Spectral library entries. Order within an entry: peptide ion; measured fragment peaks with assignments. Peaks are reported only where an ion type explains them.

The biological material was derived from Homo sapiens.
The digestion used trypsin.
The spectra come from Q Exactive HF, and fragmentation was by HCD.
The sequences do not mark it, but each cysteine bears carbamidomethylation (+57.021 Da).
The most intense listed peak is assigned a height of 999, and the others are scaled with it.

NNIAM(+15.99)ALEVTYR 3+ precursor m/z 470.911
102.056; 286 imm E
136.076; 574 imm Y
175.120; 999 y1
229.095; 182 b2
338.186; 209 y2
342.181; 169 b3
413.219; 216 b4
439.235; 575 y3
538.304; 570 y4
631.295; 256 b6
649.330; 188 y5-H2O
667.342; 989 y5
Reliability: very high, 99%